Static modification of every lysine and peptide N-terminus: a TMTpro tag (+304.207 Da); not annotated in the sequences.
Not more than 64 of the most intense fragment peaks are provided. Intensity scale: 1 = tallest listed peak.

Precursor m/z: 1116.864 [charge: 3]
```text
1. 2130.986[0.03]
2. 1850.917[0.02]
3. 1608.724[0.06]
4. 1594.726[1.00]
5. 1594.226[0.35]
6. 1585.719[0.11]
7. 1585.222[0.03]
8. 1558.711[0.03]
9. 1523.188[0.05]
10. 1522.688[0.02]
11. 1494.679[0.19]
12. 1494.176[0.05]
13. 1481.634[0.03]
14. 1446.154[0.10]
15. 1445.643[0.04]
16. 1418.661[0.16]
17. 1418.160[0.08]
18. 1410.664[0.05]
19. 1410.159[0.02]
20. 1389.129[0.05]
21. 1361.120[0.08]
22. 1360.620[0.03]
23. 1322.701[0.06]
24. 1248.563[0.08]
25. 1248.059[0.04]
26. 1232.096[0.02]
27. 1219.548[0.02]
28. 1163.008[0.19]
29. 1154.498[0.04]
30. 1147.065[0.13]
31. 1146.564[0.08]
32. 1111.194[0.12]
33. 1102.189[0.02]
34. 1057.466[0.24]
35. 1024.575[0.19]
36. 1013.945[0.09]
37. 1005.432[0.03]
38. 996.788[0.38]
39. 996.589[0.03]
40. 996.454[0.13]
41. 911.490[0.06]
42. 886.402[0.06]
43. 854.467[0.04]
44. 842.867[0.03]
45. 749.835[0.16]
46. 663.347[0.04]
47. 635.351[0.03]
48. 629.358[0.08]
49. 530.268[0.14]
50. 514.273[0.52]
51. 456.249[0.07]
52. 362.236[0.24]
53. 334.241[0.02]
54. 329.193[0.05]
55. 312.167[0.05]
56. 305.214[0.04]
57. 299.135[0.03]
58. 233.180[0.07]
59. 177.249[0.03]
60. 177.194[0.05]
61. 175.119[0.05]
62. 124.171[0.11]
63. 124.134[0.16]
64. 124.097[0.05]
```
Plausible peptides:
  GPP(ox)GPQGLP(ox)GQP(ox)GTAGEP(ox)GRDGNP(ox)GSDGQPGR 70%
Precursor neutral mass: 3347.570 Da
Peaks accounted for:
175.119	y_1
299.135	int. P(ox)GQ
305.214	whole tag
312.167	y_3-NH3
329.193	y_3
334.241	a_1
362.236	b_1
514.273	y_5
629.358	b_4
749.835	y_15²⁺
842.867	y_17²⁺
854.467	b_6
886.402	y_9
911.490	b_7
996.454	y_31³⁺
996.788	y_31³⁺ isotope
1005.432	y_21-NH3²⁺
1013.945	y_21²⁺
1024.575	b_8
1057.466	y_11
1111.194	prec-NH3³⁺
1146.564	b_21²⁺
1147.065	b_21²⁺ isotope
1163.008	y_24²⁺
1219.548	y_25²⁺
1232.096	b_23²⁺
1248.059	y_26²⁺
1248.563	y_26²⁺ isotope
1322.701	b_11
1389.129	y_29²⁺
1418.160	b_27²⁺
1418.661	b_27²⁺ isotope
1445.643	y_30²⁺
1446.154	y_30²⁺ isotope
1481.634	y_15-NH3
1494.176	y_31²⁺
1850.917	b_17

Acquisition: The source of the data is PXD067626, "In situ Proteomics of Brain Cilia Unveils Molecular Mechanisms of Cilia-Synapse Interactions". The sample was prepared from Mus musculus. Experimental condition: extract: streptavidin-enriched biotinylated proteins; fraction: fraction 3. Enzymatic digestion was performed using trypsin. Peptide fragmentation: HCD.